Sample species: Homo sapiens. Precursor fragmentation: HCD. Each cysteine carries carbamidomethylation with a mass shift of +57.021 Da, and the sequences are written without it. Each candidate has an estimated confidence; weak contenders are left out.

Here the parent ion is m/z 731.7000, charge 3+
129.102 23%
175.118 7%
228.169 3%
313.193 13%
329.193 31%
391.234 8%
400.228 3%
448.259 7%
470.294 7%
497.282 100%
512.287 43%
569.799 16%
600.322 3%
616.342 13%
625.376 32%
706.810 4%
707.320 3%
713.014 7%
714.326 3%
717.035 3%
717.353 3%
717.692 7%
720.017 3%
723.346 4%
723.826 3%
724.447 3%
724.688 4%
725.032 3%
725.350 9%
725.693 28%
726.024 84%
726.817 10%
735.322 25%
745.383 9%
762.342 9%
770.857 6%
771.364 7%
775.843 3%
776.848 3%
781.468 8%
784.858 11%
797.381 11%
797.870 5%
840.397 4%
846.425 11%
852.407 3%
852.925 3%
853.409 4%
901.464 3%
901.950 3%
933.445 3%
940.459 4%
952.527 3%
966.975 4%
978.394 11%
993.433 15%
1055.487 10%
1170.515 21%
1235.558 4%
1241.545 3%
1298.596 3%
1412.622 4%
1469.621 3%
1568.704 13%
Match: LSGWRPNEDDAGNGVKPAPGR
Reliability: highly likely
Mods: none | Molecular formula: C93H145N31O31 | Bond coverage: 13 of 20 | From protein: C-Jun-amino-terminal kinase-interacting protein 3 (MAPK8IP3, Q9UPT6) | Species: Homo sapiens | Observed mass: 2192.078 Da | Stretches of unproven order: L1-R5, P6-E8, P19-G20
Ion assignments:
m/z 175.118: y(1)
m/z 228.169: int VK
m/z 313.193: y(6)²⁺
m/z 329.193: y(3)
m/z 391.234: y(8)²⁺
m/z 400.228: y(4)
m/z 448.259: y(9)²⁺
m/z 497.282: y(5)
m/z 512.287: y(11)²⁺
m/z 569.799: y(12)²⁺
m/z 600.322: b(5)
m/z 625.376: y(6)
m/z 706.810: b(13)²⁺
m/z 724.447: y(7)
m/z 725.693: precursor-H2O³⁺
m/z 726.024: precursor-NH3³⁺
m/z 726.817: b(14)-NH3²⁺
m/z 735.322: b(14)²⁺
m/z 775.843: b(15)-H2O²⁺
m/z 781.468: y(8)
m/z 784.858: b(15)²⁺
m/z 797.381: y(16)²⁺
m/z 840.397: b(16)-NH3²⁺
m/z 940.459: b(8)
m/z 952.527: y(10)
m/z 1055.487: b(9)
m/z 1170.515: b(10)
m/z 1241.545: b(11)
m/z 1412.622: b(13)
m/z 1469.621: b(14)
m/z 1568.704: b(15)